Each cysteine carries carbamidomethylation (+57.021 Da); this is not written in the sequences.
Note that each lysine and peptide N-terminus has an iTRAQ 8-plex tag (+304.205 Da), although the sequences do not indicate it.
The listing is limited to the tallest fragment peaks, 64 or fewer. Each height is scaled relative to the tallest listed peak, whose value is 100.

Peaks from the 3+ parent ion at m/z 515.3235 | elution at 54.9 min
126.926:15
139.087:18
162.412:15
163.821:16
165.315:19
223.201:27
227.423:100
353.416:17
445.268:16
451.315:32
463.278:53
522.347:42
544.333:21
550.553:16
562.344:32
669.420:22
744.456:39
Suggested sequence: ASVLSLFAK (firm)
Modifications: only the fixed ones
Calculated monoisotopic mass: 1542.9595 Da
Intensity explained: 51%
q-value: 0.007
Annotated peaks: y1 = 451.32, y2 = 522.35, y3 = 669.42, b2 = 463.28, b3 = 562.34, b2-H2O = 445.27, b3-H2O = 544.33, b5-H2O = 744.46

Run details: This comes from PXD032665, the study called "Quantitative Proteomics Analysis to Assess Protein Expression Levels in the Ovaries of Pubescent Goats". Sample organism: Capra hircus. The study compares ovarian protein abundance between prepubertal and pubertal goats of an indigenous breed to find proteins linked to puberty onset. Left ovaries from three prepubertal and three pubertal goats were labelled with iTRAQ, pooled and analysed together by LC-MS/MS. Sample details: strain: Anhui white goat; material: ovary; itraq mix: prepubertal and pubertal ovaries. Enzyme used for proteolysis: trypsin. Spectra from Q Exactive HF.